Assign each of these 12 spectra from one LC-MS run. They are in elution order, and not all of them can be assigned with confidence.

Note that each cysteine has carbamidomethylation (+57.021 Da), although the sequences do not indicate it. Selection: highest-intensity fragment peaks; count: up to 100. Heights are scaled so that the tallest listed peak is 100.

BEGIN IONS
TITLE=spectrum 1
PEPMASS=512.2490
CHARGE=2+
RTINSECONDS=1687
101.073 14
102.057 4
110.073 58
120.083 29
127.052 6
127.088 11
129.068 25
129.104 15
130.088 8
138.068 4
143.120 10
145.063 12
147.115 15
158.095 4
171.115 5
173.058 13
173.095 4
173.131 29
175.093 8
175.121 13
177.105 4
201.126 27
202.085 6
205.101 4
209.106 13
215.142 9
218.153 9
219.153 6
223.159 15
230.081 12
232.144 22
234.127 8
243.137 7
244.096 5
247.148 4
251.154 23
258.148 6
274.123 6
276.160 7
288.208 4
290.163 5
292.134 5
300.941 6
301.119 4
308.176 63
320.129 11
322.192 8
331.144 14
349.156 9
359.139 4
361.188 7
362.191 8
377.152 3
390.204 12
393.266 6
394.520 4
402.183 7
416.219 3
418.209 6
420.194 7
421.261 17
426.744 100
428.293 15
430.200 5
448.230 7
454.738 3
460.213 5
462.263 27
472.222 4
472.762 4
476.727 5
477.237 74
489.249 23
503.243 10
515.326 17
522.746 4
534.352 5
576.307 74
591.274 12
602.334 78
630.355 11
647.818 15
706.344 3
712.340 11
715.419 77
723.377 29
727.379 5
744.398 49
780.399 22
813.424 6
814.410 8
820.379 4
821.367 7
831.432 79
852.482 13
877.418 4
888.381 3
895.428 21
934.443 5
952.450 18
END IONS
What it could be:
1) AGN[Deamidated]GFVSNEK (high)
Elemental formula: C43H66N12O17; Calculated mass: 1022.4669 Da
Peaks accounted for: y1 at 147.115; y2 at 276.160; y3 at 390.204; y4 at 477.237; y5 at 576.307; y6 at 723.377; y6++ at 362.191; y7 at 780.399; y8 at 895.428; y9 at 952.450; y9++ at 476.727; b2 at 129.068; b3 at 244.096; b4 at 301.119; y1-H2O at 129.104; y1-NH3 at 130.088; y2-H2O at 258.148; y4-NH3 at 460.213; y6-NH3 at 706.344; y8-H2O at 877.418; y9-H2O at 934.443; a2 at 101.073; prec-H2O++ at 503.243; internal-GN[Deamidated]G at 230.081; internal-N[Deamidated]GF at 320.129; internal-GN[Deamidated]GF at 377.152; internal-VSNE at 430.200; imm. E at 102.057; imm. F at 120.083

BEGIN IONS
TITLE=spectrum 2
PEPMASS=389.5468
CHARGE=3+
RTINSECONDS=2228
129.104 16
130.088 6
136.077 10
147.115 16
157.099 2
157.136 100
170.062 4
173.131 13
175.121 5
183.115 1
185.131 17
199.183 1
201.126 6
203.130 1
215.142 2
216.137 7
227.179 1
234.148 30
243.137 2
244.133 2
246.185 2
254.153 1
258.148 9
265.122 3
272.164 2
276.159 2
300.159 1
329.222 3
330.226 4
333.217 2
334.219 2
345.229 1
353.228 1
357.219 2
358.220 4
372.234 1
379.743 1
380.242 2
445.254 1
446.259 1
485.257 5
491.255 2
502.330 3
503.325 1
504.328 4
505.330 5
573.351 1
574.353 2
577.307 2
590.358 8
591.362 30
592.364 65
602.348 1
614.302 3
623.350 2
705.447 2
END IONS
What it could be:
1) ALDDKTFEVK picked at isotope +1 (medium)
Peaks accounted for: y1 at 147.115; y2 at 246.185; y5 at 623.350; y8++ at 491.255; b2 at 185.131; b3 at 300.159; y1-H2O at 129.104; y1-NH3 at 130.088; y3-H2O at 357.219; a2 at 157.136; a3 at 272.164

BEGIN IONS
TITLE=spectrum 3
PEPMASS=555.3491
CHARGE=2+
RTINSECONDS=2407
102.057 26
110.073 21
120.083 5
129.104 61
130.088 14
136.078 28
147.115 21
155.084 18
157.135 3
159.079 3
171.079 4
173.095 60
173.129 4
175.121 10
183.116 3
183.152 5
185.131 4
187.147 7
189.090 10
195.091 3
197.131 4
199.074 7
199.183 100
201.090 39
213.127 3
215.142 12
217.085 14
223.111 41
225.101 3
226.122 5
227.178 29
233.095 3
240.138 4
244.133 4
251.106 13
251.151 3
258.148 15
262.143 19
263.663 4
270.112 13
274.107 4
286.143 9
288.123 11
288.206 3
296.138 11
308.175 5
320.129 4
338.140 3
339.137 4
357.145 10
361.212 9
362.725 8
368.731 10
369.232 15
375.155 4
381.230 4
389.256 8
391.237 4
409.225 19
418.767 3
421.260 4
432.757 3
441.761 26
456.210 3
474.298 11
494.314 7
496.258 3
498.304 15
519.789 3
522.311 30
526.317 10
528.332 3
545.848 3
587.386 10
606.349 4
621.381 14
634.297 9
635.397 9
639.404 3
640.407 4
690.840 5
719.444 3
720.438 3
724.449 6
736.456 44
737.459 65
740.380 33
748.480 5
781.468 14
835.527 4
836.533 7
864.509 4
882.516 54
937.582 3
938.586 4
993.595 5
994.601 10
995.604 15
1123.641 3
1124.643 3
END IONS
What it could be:
1) LITGHLIVDK picked at isotope +1 (high)
Elemental formula: C51H89N13O14; Calculated mass: 1107.6652 Da
Peaks accounted for: y1 at 147.115; y2 at 262.143; y3 at 361.212; y4 at 474.298; y5 at 587.386; y6 at 724.449; y6++ at 362.725; y7 at 781.468; y7++ at 391.237; y8 at 882.516; y8++ at 441.761; y9 at 995.604; y9++ at 498.304; b2 at 227.178; b5 at 522.311; b6 at 635.397; b7 at 748.480; y1-H2O at 129.104; y1-NH3 at 130.088; y2-H2O at 244.133; y8-H2O at 864.509; y8-H2O++ at 432.757; a2 at 199.183; a5 at 494.314; prec-H2O++ at 545.848; internal-TGH at 296.138; internal-GHL at 308.175; internal-ITGH at 409.225; internal-GHLI at 421.260; imm. H at 110.073

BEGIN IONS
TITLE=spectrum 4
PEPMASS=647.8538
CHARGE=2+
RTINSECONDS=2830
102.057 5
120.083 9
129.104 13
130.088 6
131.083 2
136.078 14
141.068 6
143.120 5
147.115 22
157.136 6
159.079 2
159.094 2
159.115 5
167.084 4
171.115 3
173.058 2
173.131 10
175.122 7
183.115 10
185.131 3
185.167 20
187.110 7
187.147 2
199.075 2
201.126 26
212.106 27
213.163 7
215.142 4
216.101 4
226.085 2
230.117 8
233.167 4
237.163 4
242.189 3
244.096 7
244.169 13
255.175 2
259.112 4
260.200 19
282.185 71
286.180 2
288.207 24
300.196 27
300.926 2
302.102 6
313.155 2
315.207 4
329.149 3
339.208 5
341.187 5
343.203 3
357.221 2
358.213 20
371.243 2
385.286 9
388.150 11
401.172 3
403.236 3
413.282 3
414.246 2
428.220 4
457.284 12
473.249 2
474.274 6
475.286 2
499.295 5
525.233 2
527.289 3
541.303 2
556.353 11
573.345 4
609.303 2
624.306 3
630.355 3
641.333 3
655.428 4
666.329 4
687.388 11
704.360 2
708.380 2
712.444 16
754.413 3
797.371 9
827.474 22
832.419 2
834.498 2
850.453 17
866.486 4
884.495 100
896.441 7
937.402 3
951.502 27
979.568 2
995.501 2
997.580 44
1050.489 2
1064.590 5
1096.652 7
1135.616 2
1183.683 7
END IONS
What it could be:
1) GTALTYNVADLR picked at isotope +1 (high)
Elemental formula: C56H92N16O19; Calculated mass: 1292.6725 Da
Peaks accounted for: y1 at 175.122; y2 at 288.207; y3 at 403.236; y4 at 474.274; y5 at 573.345; y6 at 687.388; y7 at 850.453; y8 at 951.502; y9 at 1064.590; b2 at 159.079; b3 at 230.117; b4 at 343.203; b2-H2O at 141.068; b3-H2O at 212.106; a2 at 131.083; a4 at 315.207; imm. Y at 136.078

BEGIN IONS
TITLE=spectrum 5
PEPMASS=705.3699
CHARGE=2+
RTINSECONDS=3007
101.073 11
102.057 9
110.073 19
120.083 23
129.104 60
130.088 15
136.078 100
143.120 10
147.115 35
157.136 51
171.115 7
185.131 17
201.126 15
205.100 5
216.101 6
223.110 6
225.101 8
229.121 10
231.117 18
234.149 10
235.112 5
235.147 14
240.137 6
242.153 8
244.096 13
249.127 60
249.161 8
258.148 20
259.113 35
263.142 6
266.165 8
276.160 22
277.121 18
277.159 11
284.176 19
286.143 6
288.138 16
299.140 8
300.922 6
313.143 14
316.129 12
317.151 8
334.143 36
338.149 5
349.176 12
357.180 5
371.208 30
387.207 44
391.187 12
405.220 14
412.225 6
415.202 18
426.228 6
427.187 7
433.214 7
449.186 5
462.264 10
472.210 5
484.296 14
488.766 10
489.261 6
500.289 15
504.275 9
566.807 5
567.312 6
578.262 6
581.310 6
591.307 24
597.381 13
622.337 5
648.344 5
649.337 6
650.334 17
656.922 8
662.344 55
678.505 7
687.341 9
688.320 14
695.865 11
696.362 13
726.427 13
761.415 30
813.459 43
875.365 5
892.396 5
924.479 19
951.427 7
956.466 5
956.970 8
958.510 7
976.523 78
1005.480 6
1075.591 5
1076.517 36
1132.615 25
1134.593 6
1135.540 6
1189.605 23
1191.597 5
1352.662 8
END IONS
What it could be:
1) EFGVYSELLSHK picked at isotope +1 (high)
Elemental formula: C65H97N15O20; Calculated mass: 1407.7034 Da
Peaks accounted for: y1 at 147.115; y2 at 284.176; y3 at 371.208; y4 at 484.296; y5 at 597.381; y6 at 726.427; y7 at 813.459; y8 at 976.523; y8++ at 488.766; y9 at 1075.591; y10 at 1132.615; y10++ at 566.807; b2 at 277.121; b3 at 334.143; b4 at 433.214; y1-H2O at 129.104; y1-NH3 at 130.088; y2-H2O at 266.165; y8-H2O at 958.510; b2-H2O at 259.113; b3-H2O at 316.129; b4-H2O at 415.202; b5-H2O at 578.262; a1 at 102.057; a2 at 249.127; a4 at 405.220; prec-H2O++ at 695.865; prec-NH3++ at 696.362; internal-LS at 201.126; internal-FG at 205.100; internal-SH at 225.101; internal-VY-CO at 235.147; internal-VY at 263.142; imm. H at 110.073; imm. F at 120.083; imm. Y at 136.078; y10++ iso1 at 567.312

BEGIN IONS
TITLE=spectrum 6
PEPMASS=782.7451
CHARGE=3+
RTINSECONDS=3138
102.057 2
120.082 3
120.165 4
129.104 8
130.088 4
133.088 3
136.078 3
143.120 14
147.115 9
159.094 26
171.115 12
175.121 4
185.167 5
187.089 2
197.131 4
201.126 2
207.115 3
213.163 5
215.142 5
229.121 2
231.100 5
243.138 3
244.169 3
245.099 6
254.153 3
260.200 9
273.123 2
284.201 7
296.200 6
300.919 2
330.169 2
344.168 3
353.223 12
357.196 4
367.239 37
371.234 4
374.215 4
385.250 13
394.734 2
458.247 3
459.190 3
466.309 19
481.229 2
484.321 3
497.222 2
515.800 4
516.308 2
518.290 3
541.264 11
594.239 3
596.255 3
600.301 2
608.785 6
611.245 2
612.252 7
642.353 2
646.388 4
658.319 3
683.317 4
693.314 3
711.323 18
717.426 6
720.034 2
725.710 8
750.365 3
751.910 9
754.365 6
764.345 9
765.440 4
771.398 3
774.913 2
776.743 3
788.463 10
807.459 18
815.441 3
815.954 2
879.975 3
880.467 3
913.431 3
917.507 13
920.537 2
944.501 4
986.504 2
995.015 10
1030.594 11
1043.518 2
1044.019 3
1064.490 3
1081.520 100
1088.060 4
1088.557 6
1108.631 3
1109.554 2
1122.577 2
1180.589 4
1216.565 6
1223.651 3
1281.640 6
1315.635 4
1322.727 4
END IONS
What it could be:
1) GLWTEEKENEVIEAAKEEIK picked at isotope +1 (high)
Elemental formula: C103H165N25O37; Calculated mass: 2344.1798 Da
Peaks accounted for: y1 at 147.115; y2 at 260.200; y4 at 518.290; y5 at 646.388; y6 at 717.426; y7 at 788.463; y7++ at 394.734; y8 at 917.507; y9 at 1030.594; y9++ at 515.800; y15++ at 879.975; y16++ at 944.501; y17++ at 995.015; y18++ at 1088.060; y18+++ at 725.710; b2 at 171.115; b3 at 357.196; b4 at 458.247; b10 at 1216.565; b10++ at 608.785; b11 at 1315.635; b11++ at 658.319; b18++ at 1043.518; y1-H2O at 129.104; y1-NH3 at 130.088; y3-H2O at 371.234; y17-NH3++ at 986.504; a2 at 143.120; prec-NH3+++ at 776.743; imm. E at 102.057; imm. W at 159.094; b18++ iso1 at 1044.019; y18++ iso1 at 1088.557

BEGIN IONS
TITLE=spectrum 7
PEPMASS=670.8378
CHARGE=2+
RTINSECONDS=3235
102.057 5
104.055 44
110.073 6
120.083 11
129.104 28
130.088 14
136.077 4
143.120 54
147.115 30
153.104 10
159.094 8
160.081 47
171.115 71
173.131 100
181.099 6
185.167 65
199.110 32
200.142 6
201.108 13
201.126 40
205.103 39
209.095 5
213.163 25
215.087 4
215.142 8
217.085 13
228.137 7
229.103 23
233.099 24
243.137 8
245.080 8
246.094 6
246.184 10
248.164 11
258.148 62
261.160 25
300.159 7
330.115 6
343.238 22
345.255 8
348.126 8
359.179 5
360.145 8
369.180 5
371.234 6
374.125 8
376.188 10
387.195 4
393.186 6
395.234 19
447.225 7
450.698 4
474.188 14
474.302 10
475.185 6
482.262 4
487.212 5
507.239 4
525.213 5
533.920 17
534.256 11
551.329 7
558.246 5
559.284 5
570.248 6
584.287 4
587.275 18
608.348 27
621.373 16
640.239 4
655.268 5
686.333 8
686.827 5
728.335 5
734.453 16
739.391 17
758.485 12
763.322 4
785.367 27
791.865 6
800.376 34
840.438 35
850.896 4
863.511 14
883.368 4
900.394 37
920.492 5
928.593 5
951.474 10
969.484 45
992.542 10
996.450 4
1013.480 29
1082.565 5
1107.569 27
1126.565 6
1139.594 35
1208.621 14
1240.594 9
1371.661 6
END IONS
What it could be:
1) MTDEELFEVVK picked at isotope +1 (high)
Elemental formula: C59H94N12O21S; Calculated mass: 1338.6377 Da
Peaks accounted for: y1 at 147.115; y2 at 246.184; y3 at 345.255; y4 at 474.302; y5 at 621.373; y6 at 734.453; y8 at 992.542; y9 at 1107.569; y10 at 1208.621; b2 at 233.099; b3 at 348.126; y1-H2O at 129.104; y1-NH3 at 130.088; b2-H2O at 215.087; b3-H2O at 330.115; a2 at 205.103; imm. E at 102.057; imm. M at 104.055; imm. F at 120.083

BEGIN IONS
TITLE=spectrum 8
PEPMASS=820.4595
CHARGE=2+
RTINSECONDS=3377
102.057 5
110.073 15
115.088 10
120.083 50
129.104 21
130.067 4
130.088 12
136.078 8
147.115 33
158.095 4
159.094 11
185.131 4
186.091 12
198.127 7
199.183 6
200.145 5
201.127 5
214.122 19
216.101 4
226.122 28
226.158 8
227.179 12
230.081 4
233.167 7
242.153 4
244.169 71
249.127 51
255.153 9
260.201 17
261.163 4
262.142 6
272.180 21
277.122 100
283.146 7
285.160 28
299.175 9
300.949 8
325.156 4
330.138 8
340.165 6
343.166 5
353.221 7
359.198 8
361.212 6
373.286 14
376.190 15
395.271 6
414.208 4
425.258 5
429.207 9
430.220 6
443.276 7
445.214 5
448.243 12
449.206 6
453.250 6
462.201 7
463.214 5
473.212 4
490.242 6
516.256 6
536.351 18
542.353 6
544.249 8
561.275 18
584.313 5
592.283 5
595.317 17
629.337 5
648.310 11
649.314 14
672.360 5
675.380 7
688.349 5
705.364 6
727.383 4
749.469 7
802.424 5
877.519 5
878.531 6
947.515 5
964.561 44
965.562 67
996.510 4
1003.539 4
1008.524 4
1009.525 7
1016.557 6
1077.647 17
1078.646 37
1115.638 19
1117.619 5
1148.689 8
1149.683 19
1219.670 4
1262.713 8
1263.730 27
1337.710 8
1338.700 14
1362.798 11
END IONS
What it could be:
1) FEVNAISQNVYLLK picked at isotope +2 (high)
Elemental formula: C76H120N18O22; Calculated mass: 1636.8825 Da
Peaks accounted for: y1 at 147.115; y2 at 260.201; y3 at 373.286; y4 at 536.351; y6 at 749.469; y7 at 877.519; y8 at 964.561; y9 at 1077.647; y10 at 1148.689; b2 at 277.122; b3 at 376.190; b5 at 561.275; y1-H2O at 129.104; y1-NH3 at 130.088; b4-NH3 at 473.212; b5-NH3 at 544.249; a2 at 249.127; internal-VNA at 285.160; internal-NAI at 299.175; internal-EVN-H2O at 325.156; internal-EVN at 343.166; imm. E at 102.057; imm. F at 120.083; imm. Y at 136.078; y8 iso1 at 965.562; y9 iso1 at 1078.646; y10 iso1 at 1149.683

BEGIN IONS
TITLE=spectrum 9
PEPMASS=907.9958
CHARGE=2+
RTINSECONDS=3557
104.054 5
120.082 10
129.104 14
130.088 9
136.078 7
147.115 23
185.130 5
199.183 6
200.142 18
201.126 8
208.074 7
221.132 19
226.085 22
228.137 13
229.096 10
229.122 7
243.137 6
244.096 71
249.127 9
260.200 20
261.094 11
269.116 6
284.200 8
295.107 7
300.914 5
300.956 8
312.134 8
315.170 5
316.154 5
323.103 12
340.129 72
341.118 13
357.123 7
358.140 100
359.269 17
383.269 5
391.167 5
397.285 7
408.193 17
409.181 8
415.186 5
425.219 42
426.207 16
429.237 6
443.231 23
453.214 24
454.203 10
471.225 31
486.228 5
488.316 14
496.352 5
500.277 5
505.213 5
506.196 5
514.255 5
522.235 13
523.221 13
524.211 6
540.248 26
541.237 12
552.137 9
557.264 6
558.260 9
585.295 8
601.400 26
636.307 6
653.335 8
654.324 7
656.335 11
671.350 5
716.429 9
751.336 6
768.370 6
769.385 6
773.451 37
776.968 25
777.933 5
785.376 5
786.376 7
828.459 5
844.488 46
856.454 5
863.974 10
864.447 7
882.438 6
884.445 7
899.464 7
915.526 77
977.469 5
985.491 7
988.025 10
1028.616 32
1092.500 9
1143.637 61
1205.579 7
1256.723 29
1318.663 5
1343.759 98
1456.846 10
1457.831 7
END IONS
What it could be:
1) ENNISLDIAAGDLEVLK picked at isotope +1 (high)
Elemental formula: C78H132N20O29; Calculated mass: 1812.9469 Da
Peaks accounted for: y1 at 147.115; y2 at 260.200; y3 at 359.269; y4 at 488.316; y5 at 601.400; y6 at 716.429; y7 at 773.451; y8 at 844.488; y9 at 915.526; y10 at 1028.616; y11 at 1143.637; y12 at 1256.723; y13 at 1343.759; y14 at 1456.846; b2 at 244.096; b3 at 358.140; b4 at 471.225; b5 at 558.260; b6 at 671.350; b7 at 786.376; b8 at 899.464; y1-H2O at 129.104; y1-NH3 at 130.088; b2-H2O at 226.085; b3-H2O at 340.129; b3-NH3 at 341.118; b4-H2O at 453.214; b4-NH3 at 454.203; b5-H2O at 540.248; b5-NH3 at 541.237; b6-H2O at 653.335; b6-NH3 at 654.324; b7-H2O at 768.370; b8-NH3 at 882.438; a4 at 443.231; internal-IA at 185.130; internal-NI-CO at 200.142; internal-IS at 201.126; internal-NI at 228.137; internal-NN at 229.096; internal-LD at 229.122; internal-LE at 243.137; internal-NIS at 315.170; internal-SLD at 316.154; internal-GDLE at 415.186; internal-ISLD at 429.237

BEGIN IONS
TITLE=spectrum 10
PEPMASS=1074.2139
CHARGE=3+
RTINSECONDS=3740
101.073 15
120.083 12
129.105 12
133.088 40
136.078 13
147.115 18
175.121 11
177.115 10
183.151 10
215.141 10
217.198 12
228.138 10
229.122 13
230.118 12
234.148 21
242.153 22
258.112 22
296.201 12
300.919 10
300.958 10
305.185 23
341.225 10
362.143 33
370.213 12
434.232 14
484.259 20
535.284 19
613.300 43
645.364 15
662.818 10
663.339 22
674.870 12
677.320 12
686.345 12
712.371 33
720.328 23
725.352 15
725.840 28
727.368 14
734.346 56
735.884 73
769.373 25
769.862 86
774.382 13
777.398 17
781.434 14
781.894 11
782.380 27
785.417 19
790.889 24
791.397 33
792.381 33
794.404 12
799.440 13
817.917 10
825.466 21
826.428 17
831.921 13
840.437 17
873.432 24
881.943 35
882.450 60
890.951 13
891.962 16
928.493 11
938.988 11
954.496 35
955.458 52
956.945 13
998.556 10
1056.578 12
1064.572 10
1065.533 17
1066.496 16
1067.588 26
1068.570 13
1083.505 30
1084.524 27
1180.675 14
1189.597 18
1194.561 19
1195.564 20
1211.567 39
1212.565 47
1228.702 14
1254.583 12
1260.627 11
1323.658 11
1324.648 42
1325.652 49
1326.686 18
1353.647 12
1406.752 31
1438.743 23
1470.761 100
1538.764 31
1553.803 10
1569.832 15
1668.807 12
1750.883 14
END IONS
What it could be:
1) QELDSTLDHTQAQLVTIIQQYEQTEASK picked at isotope +3 (fairly high)
Elemental formula: C137H221N37O52; Calculated mass: 3216.5786 Da
Peaks accounted for: y1 at 147.115; y2 at 234.148; y3 at 305.185; y4 at 434.232; y5 at 535.284; y6 at 663.339; y7 at 792.381; y9 at 1083.505; y10 at 1211.567; y11 at 1324.648; b2 at 258.112; b13++ at 734.346; b14++ at 790.889; b16++ at 890.951; y1-H2O at 129.105; b7-H2O at 769.373; b13-NH3++ at 725.840; b14-NH3++ at 782.380; b16-H2O++ at 881.943; b17-NH3++ at 938.988; a1 at 101.073; a2 at 230.118; internal-QLV at 341.225; internal-IQQ at 370.213; imm. Y at 136.078; b14++ iso1 at 791.397; b16-H2O++ iso1 at 882.450; y10 iso1 at 1212.565; y11 iso1 at 1325.652

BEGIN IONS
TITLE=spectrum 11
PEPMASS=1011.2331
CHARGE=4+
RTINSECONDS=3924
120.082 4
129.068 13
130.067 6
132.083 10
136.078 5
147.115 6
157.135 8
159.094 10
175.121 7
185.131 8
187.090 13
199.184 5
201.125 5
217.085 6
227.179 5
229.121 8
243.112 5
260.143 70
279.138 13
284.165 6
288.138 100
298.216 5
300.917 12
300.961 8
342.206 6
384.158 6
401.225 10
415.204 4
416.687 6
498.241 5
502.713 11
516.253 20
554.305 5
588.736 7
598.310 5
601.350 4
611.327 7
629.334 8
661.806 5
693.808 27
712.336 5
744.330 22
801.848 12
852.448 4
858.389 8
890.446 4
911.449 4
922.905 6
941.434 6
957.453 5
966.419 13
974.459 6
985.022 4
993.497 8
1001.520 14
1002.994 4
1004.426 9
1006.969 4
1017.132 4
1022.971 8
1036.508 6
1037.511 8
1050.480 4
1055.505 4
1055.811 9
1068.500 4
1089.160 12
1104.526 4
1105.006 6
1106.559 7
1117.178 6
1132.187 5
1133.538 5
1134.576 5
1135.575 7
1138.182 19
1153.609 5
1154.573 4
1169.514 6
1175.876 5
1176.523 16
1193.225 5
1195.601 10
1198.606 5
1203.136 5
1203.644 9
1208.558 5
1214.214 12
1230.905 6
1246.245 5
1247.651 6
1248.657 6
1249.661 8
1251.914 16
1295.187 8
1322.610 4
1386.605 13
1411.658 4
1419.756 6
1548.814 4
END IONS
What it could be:
1) TWLDLFTDEVNQNKEYLSELDTPIGDGDHGM[Oxidation]NMAR picked at isotope +1 (low)
2) TWLDLFTDEVNQNKEYLSELDTPIGDGDHGMNM[Oxidation]AR picked at isotope +1 (low)
Positional isomers that this scan does not fully resolve.
Peaks accounted for (top candidate): y1 at 175.121; y7++ at 416.687; y9 at 1004.426; y9++ at 502.713; y11++ at 588.736; y13 at 1386.605; y13++ at 693.808; y14++ at 744.330; y15++ at 801.848; y16++ at 858.389; y17++ at 922.905; y18++ at 966.419; y19++ at 1022.971; y27+++ at 1017.132; y29+++ at 1089.160; y30+++ at 1138.182; y31+++ at 1175.876; y32+++ at 1214.214; y33+++ at 1251.914; b2 at 288.138; b3 at 401.225; b4 at 516.253; b5 at 629.334; b17++ at 1055.505; y13-CH4SO at 1322.610; y13-CH4SO++ at 661.806; b4-H2O at 498.241; b5-H2O at 611.327; b8-H2O at 974.459; b19-H2O++ at 1154.573; a2 at 260.143; internal-LS at 201.125; internal-TD at 217.085; internal-LD at 229.121; internal-NQ at 243.112; internal-LDL at 342.206; internal-WLD at 415.204; imm. F at 120.082; imm. Y at 136.078; imm. W at 159.094

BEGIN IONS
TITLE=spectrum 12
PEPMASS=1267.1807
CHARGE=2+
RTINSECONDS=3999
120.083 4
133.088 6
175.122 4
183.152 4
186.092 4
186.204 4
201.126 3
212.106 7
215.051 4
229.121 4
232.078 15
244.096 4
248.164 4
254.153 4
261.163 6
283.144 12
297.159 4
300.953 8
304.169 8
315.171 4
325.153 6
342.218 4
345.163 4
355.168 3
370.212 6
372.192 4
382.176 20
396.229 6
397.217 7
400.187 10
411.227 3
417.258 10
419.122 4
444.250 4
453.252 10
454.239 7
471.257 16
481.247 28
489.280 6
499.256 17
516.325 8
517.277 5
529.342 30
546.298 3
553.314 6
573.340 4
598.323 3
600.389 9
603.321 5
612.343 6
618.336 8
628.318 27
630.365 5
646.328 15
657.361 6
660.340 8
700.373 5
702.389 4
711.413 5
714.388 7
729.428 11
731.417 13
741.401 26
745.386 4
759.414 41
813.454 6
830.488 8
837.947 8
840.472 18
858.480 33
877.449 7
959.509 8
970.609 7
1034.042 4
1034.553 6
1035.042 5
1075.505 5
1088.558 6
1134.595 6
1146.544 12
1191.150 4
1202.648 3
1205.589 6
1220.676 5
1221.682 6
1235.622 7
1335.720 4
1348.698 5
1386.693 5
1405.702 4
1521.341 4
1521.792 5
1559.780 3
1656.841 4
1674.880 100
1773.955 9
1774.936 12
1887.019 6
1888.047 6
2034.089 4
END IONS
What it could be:
1) EGGVGVFLVPTQLFETEEAPALTK picked at isotope +1 (high)
Elemental formula: C116H182N26O37; Calculated mass: 2531.3159 Da
Peaks accounted for: y2 at 248.164; y5 at 529.342; y6 at 600.389; y7 at 729.428; y9 at 959.509; y10 at 1088.558; y11 at 1235.622; y12 at 1348.698; y15++ at 837.947; y16 at 1773.955; y17 at 1887.019; y18 at 2034.089; b3 at 244.096; b5 at 400.187; b6 at 499.256; b7 at 646.328; b8 at 759.414; b9 at 858.480; b16 at 1674.880; y7-H2O at 711.413; y14-H2O at 1559.780; b4-H2O at 325.153; b5-H2O at 382.176; b6-H2O at 481.247; b7-H2O at 628.318; b8-H2O at 741.401; b9-H2O at 840.472; b16-H2O at 1656.841; a5 at 372.192; a8 at 731.417; a9 at 830.488; internal-FL at 261.163; internal-GVF at 304.169; imm. F at 120.083

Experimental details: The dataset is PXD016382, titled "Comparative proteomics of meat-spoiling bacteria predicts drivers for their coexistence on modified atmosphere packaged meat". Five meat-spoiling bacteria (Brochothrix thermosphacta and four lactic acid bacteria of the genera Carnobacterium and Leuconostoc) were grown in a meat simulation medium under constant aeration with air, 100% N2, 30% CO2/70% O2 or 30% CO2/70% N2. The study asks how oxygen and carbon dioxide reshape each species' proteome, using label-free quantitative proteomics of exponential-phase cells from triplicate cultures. Conditions of this sample: material: bacterial cells; medium: meat simulation medium; time: exponential growth phase. Proteolytic enzyme: trypsin. Acquisition: HCD on Q Exactive HF-X.